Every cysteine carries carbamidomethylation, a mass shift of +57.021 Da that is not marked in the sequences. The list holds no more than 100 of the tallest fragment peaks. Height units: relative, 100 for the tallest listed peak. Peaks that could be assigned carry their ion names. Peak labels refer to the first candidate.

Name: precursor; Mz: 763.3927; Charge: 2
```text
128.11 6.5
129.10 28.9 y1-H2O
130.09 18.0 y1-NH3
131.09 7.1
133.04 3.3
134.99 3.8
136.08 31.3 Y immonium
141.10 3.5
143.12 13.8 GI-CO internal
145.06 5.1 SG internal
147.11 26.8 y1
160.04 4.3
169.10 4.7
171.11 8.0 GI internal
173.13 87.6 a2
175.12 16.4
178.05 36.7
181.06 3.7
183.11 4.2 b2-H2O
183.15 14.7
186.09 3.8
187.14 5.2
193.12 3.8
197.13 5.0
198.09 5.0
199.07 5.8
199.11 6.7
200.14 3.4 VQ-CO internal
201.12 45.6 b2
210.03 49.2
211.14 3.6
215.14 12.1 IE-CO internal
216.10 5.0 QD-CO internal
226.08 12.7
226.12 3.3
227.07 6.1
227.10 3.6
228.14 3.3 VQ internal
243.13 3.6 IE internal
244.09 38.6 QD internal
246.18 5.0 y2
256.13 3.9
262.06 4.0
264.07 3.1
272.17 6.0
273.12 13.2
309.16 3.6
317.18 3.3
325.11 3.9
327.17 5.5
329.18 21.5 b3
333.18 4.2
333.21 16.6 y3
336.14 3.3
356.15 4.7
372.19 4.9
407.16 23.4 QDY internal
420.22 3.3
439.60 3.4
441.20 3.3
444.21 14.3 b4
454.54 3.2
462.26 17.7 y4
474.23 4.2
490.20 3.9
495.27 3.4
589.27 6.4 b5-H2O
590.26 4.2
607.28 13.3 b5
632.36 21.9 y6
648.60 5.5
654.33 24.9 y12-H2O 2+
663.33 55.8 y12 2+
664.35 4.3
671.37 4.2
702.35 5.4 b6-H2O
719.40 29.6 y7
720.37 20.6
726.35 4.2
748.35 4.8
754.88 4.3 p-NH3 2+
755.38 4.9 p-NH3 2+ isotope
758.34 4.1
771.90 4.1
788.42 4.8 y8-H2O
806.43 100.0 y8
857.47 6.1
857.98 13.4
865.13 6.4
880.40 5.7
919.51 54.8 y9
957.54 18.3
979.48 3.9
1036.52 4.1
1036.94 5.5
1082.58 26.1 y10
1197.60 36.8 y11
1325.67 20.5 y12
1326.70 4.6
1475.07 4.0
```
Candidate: TVQDYISSGIESVK 99%
Theoretical neutral mass: 1524.7672 Da
Precursor error: +2.4 ppm
Explained intensity: 66%
Bond coverage: 11 of 13
Source protein: SrfA-induced gene J protein (sigJ, Q6TMJ3)
Precursor neutral mass: 1524.771 Da
Order not shown by the fragments: T1-V2, G9-I10

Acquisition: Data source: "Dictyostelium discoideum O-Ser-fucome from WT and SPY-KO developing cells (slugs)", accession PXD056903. The sample material stems from Dictyostelium discoideum. Anti-FOS antibody bead immunoprecipitation from CHAPS lysate, elution with methylfucoside in urea, reduction, alkylation, LysC/trypsin digestion, C18 cleanup; nanoLC 75 min gradient, Q Exactive Plus, stepped HCD, top 20. Sample conditions: strain: AX3; genotype: wild type; treatment: immunoprecipitation with anti-O-Ser-fucose antibody; extract: anti-FOS immunoprecipitate. Digestion was done with trypsin. Spectra were acquired by HCD fragmentation; the instrument was Q Exactive Plus.